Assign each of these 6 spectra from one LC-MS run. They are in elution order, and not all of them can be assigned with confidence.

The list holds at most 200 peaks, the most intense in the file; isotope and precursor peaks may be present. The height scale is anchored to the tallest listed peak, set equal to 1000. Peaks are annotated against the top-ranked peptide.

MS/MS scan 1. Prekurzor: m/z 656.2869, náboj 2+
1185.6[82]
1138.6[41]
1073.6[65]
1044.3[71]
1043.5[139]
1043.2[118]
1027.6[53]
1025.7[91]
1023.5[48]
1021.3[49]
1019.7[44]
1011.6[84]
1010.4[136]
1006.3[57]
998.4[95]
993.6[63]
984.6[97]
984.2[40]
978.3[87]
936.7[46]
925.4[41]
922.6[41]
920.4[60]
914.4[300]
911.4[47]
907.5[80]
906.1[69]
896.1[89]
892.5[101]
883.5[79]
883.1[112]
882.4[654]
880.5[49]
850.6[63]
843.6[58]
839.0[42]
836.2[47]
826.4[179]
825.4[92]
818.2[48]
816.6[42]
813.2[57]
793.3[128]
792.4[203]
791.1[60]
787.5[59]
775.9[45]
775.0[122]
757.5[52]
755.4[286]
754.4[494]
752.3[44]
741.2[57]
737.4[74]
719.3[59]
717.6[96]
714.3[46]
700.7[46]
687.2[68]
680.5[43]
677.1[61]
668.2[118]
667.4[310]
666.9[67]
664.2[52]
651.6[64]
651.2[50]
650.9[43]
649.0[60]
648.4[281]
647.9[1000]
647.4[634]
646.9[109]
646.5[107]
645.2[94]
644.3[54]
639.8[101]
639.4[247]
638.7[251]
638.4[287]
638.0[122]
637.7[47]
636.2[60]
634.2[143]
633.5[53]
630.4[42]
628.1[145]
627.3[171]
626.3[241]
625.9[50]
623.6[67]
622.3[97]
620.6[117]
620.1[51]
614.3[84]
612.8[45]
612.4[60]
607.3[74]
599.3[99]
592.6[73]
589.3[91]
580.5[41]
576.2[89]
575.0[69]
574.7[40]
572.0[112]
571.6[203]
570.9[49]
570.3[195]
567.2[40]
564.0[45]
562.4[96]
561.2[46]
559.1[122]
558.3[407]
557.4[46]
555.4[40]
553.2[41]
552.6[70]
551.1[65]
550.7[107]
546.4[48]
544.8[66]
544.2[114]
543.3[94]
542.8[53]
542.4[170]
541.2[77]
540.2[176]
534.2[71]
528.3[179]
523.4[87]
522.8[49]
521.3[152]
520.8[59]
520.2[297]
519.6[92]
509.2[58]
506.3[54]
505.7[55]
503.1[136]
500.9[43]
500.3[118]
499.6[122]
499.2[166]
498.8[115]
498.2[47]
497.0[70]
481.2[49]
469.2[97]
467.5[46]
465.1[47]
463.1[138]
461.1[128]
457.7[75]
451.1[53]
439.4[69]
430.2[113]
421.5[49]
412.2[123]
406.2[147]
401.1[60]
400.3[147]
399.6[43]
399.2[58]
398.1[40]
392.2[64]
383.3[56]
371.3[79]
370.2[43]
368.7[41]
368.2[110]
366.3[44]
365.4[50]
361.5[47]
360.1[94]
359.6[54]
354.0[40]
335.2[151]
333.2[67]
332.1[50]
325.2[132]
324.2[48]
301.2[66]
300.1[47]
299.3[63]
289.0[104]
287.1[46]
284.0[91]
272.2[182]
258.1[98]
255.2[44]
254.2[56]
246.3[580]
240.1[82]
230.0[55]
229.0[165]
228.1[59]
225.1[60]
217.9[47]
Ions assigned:
289.0: y2 +NR
520.2: y4 +AC(cam)
754.4: y6 +YA
825.4: y7 +A
1010.4: y10 +GGA
558.3: b7
792.4: b9 +YA
1023.5: b11 +AC(cam)
284.0: b3-H2O
469.2: b6-H2O
647.4: parent-H2O++
755.4: y6 M+1
793.3: b9 M+1
Top hit: DSVGGAAYAAC(cam)NR
Confidence: 0.75
Close rivals: DSVGAGAYAAC(cam)NR (0.10); another sequence or form (0.15)

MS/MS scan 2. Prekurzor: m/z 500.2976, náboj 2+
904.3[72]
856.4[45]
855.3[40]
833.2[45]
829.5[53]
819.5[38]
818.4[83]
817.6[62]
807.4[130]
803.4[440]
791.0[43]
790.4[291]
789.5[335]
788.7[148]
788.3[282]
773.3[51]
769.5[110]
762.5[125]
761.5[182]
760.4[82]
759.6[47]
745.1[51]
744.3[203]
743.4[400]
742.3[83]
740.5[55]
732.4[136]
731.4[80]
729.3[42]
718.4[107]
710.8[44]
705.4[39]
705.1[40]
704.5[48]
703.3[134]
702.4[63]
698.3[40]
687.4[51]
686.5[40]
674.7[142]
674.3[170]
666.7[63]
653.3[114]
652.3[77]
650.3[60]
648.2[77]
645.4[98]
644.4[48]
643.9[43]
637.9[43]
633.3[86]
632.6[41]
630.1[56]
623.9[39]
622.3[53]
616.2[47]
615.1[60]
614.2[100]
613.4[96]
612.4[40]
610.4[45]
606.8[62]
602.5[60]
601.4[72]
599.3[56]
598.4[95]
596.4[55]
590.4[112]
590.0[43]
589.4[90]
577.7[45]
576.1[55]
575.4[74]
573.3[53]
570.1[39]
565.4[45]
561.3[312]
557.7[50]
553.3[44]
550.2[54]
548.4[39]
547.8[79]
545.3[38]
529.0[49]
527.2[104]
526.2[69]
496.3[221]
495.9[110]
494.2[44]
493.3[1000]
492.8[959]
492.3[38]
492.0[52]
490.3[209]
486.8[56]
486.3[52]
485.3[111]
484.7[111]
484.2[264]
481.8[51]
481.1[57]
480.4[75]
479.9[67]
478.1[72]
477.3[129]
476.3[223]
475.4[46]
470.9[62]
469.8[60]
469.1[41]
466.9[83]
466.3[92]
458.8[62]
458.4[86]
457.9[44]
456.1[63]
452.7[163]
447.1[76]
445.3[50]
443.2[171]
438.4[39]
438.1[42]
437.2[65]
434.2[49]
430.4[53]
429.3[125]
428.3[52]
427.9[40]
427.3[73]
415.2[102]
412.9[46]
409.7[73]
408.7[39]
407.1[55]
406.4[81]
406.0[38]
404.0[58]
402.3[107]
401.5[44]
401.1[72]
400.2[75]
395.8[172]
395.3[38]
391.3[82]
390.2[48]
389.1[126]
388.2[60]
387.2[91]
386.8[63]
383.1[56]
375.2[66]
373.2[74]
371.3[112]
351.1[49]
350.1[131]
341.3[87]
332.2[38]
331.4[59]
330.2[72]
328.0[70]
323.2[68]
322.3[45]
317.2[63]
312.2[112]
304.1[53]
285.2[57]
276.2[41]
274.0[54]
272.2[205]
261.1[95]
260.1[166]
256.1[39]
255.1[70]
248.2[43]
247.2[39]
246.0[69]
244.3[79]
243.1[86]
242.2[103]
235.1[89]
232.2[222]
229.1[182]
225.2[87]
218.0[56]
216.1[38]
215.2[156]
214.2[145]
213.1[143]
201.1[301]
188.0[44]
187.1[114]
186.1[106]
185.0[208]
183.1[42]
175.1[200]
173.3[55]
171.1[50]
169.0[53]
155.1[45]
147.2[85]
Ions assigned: no ion series assigned
Top hit: none found

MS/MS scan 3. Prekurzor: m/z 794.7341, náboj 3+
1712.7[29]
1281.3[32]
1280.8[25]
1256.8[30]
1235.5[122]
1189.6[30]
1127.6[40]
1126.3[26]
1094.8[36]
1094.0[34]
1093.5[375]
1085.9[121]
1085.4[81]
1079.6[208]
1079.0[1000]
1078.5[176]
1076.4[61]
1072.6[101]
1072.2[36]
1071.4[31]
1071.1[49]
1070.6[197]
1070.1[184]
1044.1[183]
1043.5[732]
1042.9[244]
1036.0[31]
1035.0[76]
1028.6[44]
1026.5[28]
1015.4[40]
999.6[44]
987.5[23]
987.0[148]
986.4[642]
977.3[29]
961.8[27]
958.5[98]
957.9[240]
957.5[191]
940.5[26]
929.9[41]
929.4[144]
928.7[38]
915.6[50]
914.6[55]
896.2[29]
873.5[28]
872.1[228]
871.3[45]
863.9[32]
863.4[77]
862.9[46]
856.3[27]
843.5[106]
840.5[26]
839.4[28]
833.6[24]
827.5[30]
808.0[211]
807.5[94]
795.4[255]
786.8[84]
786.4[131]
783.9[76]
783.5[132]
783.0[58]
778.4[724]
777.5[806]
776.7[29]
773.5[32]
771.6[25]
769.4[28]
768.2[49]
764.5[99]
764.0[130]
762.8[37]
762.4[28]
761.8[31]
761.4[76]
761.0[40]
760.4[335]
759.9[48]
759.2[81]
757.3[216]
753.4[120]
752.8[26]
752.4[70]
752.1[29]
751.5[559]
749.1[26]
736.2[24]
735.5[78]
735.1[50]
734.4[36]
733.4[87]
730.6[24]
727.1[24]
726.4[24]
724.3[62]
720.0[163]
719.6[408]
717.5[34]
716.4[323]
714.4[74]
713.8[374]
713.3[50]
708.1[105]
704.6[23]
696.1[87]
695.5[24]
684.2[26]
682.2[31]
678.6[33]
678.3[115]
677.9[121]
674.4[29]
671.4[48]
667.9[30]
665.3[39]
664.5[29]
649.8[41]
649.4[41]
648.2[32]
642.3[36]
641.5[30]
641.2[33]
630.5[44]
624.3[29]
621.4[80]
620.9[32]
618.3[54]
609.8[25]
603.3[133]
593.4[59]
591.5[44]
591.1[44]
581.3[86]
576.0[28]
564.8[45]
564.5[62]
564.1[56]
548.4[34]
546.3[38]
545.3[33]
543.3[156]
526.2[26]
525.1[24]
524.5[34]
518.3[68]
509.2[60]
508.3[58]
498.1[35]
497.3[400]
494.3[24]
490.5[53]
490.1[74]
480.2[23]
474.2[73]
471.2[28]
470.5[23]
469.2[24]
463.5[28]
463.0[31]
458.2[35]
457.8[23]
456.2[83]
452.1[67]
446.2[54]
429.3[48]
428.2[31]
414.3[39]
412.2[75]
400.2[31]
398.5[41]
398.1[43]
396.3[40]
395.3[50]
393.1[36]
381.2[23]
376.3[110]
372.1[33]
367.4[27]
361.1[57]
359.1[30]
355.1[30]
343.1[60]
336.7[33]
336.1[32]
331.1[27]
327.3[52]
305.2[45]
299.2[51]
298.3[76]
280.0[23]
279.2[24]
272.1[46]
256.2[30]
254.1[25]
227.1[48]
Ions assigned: no ion series assigned
Top hit: unknown

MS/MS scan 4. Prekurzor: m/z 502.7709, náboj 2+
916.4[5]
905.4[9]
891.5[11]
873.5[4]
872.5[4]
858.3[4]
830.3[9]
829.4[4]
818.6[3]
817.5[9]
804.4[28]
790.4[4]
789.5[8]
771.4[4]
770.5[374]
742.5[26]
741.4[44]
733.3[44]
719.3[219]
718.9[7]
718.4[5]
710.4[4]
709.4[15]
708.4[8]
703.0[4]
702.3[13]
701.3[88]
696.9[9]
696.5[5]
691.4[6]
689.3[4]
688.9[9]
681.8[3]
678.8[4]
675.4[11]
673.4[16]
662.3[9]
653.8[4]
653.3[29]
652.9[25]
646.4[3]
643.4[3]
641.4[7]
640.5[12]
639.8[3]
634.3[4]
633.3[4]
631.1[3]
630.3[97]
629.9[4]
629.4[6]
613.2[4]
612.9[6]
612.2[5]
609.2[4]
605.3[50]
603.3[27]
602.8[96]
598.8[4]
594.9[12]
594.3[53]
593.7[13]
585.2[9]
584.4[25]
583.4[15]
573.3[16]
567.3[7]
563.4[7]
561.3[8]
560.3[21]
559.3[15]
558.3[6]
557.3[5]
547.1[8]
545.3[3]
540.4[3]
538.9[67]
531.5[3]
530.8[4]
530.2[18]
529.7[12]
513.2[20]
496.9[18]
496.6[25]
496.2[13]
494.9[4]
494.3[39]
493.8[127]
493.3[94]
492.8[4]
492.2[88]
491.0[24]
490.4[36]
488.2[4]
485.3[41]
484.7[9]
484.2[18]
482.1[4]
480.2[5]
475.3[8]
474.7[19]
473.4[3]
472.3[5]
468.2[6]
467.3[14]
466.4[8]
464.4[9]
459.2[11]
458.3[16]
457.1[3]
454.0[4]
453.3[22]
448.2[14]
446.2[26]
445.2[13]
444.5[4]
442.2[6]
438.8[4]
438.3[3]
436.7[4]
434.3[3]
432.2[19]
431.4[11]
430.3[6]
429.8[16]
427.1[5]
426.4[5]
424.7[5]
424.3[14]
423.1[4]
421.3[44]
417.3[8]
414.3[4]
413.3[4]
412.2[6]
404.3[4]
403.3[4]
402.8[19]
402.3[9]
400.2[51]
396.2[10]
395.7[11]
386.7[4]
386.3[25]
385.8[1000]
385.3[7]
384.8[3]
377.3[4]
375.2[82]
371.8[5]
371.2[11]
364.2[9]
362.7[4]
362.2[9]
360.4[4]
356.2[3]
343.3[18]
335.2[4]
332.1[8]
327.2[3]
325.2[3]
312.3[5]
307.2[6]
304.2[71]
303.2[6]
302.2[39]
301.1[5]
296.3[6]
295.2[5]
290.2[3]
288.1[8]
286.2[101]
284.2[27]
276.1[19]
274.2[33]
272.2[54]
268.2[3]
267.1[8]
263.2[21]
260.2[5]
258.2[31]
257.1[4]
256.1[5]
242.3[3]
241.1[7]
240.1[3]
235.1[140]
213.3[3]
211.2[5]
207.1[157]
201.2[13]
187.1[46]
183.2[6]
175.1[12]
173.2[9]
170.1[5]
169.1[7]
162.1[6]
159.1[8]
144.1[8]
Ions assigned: no ion series assigned
Top hit: none found

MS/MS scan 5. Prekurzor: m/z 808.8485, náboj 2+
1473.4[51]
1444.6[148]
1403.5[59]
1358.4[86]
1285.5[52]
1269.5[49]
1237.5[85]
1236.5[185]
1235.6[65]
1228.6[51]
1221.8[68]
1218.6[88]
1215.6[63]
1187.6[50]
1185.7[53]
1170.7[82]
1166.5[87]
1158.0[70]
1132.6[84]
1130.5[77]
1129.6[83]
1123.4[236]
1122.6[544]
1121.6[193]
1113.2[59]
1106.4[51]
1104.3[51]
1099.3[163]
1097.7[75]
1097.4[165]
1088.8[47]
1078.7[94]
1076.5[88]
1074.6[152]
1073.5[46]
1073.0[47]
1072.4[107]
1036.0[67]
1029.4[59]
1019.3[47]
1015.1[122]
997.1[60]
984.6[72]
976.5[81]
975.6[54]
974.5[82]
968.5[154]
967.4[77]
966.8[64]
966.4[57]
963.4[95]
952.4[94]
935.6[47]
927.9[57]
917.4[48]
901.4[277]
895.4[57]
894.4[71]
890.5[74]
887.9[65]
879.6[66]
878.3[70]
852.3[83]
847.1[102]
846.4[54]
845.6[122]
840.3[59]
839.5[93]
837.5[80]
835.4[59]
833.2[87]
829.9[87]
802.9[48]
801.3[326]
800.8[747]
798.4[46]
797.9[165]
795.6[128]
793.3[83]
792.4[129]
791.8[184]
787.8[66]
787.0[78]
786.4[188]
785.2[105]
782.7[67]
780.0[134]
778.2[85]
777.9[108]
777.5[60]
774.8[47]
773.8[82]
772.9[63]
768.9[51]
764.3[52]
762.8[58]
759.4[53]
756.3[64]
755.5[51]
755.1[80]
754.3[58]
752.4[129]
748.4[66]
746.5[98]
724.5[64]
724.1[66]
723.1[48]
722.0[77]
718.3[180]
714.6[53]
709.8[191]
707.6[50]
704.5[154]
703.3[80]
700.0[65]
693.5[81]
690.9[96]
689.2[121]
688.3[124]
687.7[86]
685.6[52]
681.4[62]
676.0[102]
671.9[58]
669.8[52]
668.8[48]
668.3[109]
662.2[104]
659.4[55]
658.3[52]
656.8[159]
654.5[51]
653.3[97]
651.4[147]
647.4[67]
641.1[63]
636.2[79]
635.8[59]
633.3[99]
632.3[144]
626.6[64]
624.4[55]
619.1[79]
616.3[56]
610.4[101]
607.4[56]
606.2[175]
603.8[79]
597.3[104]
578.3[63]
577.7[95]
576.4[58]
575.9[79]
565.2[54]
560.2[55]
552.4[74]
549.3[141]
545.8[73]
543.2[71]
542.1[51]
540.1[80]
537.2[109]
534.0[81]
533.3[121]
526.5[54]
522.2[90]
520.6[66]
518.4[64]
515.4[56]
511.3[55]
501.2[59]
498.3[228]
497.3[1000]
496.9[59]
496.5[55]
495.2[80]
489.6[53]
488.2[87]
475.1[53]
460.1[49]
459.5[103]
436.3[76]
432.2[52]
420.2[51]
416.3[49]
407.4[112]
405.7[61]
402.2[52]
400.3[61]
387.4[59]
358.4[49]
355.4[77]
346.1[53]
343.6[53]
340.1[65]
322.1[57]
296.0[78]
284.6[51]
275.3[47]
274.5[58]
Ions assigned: no ion series assigned
Top hit: not identified

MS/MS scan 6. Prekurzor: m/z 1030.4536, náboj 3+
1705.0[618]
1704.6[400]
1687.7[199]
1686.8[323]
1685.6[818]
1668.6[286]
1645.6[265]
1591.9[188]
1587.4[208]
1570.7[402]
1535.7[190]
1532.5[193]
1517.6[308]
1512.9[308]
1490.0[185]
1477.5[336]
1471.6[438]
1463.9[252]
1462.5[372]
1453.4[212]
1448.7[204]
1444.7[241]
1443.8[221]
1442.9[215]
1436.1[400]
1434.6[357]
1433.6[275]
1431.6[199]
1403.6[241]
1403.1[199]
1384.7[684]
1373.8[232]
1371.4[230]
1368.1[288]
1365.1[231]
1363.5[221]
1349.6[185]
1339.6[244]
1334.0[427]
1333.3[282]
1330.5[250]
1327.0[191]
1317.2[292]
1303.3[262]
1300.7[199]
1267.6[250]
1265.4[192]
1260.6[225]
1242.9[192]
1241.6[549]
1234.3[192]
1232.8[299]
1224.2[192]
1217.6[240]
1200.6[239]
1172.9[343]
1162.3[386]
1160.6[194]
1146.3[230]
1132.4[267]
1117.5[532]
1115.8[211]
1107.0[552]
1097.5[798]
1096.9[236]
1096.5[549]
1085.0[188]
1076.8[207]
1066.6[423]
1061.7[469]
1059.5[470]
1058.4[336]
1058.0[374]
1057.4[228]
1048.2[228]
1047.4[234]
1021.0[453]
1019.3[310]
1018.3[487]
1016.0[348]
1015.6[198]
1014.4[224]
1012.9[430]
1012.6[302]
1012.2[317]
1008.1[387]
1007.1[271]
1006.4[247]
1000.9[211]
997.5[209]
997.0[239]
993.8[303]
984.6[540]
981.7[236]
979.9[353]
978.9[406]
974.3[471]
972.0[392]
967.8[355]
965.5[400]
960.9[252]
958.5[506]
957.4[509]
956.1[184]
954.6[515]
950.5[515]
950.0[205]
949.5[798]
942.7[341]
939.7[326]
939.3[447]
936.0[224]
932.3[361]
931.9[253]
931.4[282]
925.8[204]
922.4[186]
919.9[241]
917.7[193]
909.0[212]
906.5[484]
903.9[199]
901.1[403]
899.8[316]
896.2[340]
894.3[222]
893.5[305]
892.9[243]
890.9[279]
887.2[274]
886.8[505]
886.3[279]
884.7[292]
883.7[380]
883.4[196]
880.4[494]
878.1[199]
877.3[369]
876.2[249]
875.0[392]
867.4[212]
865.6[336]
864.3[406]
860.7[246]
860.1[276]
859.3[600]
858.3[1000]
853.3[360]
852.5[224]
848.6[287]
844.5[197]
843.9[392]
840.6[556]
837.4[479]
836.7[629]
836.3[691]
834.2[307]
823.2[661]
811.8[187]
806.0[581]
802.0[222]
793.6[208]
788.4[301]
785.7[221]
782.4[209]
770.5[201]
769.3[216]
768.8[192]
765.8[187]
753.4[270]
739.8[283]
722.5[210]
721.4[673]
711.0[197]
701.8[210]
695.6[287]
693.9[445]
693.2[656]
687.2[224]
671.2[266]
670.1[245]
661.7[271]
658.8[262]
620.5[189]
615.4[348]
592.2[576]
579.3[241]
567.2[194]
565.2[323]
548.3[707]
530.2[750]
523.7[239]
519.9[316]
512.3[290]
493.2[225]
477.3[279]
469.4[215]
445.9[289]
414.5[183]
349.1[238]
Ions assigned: no ion series assigned
Top hit: no peptide assigned

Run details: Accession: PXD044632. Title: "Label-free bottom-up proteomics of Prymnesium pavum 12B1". Sample organism: Prymnesium parvum. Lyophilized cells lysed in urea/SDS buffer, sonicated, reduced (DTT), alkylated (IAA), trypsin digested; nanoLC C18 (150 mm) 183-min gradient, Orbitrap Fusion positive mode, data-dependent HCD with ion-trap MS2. Experimental condition: strain: 12B1; material: lyophilized cell pellet; extract: tryptic peptides (urea/SDS lysate). Proteins were proteolysed with trypsin. MS instrument: Orbitrap Fusion | fragmentation: CID. Low-resolution MS/MS; allow 0.5 m/z on fragment masses.